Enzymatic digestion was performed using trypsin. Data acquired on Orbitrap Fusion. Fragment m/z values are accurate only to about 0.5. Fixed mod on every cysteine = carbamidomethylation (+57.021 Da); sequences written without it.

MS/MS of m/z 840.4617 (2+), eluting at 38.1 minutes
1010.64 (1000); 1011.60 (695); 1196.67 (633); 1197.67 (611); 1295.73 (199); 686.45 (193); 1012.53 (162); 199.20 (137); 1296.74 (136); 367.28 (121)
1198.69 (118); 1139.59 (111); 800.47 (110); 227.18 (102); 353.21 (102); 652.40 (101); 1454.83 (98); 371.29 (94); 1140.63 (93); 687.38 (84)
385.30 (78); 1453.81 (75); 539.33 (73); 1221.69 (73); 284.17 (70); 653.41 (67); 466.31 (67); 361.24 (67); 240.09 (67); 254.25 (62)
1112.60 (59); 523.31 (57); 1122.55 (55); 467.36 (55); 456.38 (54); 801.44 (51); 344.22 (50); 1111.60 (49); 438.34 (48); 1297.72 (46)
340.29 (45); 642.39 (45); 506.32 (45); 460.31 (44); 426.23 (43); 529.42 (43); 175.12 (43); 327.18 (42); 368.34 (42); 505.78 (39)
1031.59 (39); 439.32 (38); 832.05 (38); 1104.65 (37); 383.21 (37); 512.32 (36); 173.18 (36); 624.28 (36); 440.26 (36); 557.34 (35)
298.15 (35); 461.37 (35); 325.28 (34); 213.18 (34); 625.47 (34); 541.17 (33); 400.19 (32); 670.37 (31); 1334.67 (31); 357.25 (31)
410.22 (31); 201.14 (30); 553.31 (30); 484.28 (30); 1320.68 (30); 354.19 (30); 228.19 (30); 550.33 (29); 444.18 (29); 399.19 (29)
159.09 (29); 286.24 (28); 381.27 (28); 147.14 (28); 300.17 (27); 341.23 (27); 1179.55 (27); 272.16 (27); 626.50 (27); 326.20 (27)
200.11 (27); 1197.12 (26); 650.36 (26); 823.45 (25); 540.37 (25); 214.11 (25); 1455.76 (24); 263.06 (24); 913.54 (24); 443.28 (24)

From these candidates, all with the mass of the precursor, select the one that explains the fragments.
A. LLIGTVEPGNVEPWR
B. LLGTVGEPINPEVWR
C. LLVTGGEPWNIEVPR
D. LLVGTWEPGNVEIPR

Answer: B

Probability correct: 99%
Annotation: imm W at 159.09, y1 at 175.12, a2 at 199.20, b2 at 227.18, b3 at 284.17, y2-17 at 344.22, a4 at 357.25, y2 at 361.24, b4-18 at 367.28, b4-18 isotope at 368.34, b4 at 385.30, y3-17 at 443.28, a5 at 456.38, y3 at 460.31, b5-18 at 466.31, b5 at 484.28, b6-18 at 523.31, b7-18 at 652.40, b7 at 670.37, y5 at 686.45, y5 isotope at 687.38, y6 at 800.47, y6 isotope at 801.44, y7 at 913.54, y8 at 1010.64, y8 isotope at 1011.60, y9 at 1139.59, y9 isotope at 1140.63, y10 at 1196.67, y11 at 1295.73, y11 isotope at 1296.74, y13 at 1453.81